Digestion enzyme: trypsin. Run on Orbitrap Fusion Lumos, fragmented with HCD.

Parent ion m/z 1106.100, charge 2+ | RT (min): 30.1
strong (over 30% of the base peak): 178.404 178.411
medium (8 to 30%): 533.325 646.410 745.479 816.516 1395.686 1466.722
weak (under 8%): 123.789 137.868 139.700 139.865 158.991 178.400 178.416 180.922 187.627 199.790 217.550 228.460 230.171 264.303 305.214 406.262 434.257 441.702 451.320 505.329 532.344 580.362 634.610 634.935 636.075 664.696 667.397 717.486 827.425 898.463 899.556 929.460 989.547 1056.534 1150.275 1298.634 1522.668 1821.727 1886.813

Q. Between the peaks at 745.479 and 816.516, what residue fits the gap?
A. The difference is 71.037, which corresponds to alanine (A), residue mass 71.037.

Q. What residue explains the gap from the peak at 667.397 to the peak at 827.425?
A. Gap 160.028: cysteine (C) with carbamidomethylation, residue mass 160.031.

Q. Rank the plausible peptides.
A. [TMTpro]-Q[Deamidated]VLVAPGNAGTAC[Carbamidomethyl]SEK[TMTpro] (99%)

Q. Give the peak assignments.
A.
305.214 cleaved tag
406.262 a1
434.257 b1
451.320 y1
505.329 a2
533.325 b2
580.362 y2
646.410 b3
667.397 y3
717.486 a4
745.479 b4
816.516 b5
827.425 y4
898.463 y5
1056.534 y7
1298.634 y10
1395.686 y11
1466.722 y12

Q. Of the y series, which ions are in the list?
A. y1, y2, y3, y4, y5, y7, y10, y11 and y12.

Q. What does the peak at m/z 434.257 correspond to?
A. It is b1 at m/z 434.257: the first residue (Q), charge 1+.

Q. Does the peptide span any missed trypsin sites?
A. There are none.